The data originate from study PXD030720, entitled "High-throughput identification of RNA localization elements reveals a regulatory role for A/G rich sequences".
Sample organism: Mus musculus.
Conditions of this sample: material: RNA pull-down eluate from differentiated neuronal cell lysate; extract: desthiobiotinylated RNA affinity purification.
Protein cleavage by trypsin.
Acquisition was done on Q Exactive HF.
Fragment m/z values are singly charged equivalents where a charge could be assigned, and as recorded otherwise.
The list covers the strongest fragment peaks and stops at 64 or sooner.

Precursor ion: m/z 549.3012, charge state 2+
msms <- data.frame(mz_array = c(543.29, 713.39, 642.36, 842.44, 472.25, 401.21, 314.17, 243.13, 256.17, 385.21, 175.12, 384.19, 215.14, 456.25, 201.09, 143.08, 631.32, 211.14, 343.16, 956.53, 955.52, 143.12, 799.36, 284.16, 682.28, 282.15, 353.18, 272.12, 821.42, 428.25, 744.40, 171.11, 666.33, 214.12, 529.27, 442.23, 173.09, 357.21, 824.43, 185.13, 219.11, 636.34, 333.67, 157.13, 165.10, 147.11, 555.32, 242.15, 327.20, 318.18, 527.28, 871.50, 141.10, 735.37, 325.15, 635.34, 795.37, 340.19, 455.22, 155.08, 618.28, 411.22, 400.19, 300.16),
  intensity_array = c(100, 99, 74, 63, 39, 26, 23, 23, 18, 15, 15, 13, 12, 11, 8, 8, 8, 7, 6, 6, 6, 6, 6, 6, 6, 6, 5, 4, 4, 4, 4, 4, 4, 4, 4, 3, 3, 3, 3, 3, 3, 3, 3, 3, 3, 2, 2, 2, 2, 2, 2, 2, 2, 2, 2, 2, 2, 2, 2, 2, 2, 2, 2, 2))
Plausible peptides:
#1 AALEAVAAPER (confidence 99%)
Mods: none
Monoisotopic mass: 1096.5877 Da
Precursor error: +0.2 ppm
Cleavages seen: 8 of 10
Protein match: E3 ubiquitin-protein ligase ZNF598 (Znf598, Q80YR4)
Protein positions: 12-22
Protein's organism: Mus musculus
Observed mass: 1096.588 Da
Order not shown by the fragments: P9-E10
Fragment assignments: 543.29 [y5]; 713.39 [y7]; 642.36 [y6]; 842.44 [y8]; 472.25 [y4]; 401.21 [y3]; 314.17 [int ALE]; 243.13 [int LE]; 256.17 [b3]; 385.21 [b4]; 175.12 [y1]; 384.19 [y3-NH3]; 215.14 [int LE-CO]; 456.25 [b5]; 201.09 [int EA]; 143.08 [b2]; 956.53 [y9 M+1]; 955.52 [y9]; 143.12 [int AV-CO]; 282.15 [int EAV-H2O]; 428.25 [a5]; 171.11 [int AV]; 173.09 [int EA-CO]; 357.21 [a4]; 824.43 [y8-H2O]; 185.13 [int AL]; 157.13 [int AL-CO]; 555.32 [b6]; 242.15 [int AVA]; 455.22 [y4-NH3]; 300.16 [int EAV]